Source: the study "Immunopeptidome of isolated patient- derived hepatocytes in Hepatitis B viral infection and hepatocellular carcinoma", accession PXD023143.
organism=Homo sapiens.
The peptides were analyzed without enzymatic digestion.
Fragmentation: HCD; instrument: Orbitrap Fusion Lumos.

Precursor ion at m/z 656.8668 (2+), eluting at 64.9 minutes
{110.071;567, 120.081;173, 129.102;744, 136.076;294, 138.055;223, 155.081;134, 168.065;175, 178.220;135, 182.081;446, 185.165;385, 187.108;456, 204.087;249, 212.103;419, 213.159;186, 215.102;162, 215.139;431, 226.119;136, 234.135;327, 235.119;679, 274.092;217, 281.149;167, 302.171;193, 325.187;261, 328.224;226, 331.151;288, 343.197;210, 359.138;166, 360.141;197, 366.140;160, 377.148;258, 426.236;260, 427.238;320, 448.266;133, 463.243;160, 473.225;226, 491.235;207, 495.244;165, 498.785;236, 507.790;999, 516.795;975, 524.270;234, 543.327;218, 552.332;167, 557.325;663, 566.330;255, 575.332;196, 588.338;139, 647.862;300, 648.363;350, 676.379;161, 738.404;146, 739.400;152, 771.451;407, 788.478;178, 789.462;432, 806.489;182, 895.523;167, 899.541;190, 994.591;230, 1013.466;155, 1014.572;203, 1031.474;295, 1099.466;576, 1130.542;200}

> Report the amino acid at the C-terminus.
The residue is tyrosine (Y).

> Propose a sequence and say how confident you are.
* HPNIITLKDVY: confident

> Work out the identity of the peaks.
y1 +Y at 182.08, y2 +V at 281.15, y4 +KD at 524.27, y6 +TL at 738.40, y10²⁺ at 588.34, b2 +HP at 235.12, b5 +NII at 575.33, b6 +T at 676.38, b7 +L at 789.46, b9²⁺ +KD at 516.80, b10²⁺ +V at 566.33, b3-H2O at 331.15, b5-H2O at 557.33, b7-H2O at 771.45, b8-H2O at 899.54, b9-H2O at 1014.57, b9-H2O²⁺ at 507.79, precursor-H2O²⁺ at 647.86, int. DV-CO at 187.11, int. PN at 212.10, int. DV at 215.10, int. IT at 215.14, int. PNI at 325.19, int. IIT at 328.22, int. KDV at 343.20, immonium H at 110.07, immonium Y at 136.08, precursor-H2O²⁺ isotope at 648.36

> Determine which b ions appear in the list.
b2, b5, b6, b7, b9 and b10.

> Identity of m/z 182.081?
m/z: 182.081 | Ion: y1 | Description: the last residue (Y), charge 1+

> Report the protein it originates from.
Ribosomal protein S6 kinase alpha-1 (RPS6KA1, Q15418), residues 469 to 479; number of other genes with the same peptide: 2.

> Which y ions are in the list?
y1, y2, y4, y6 and y10.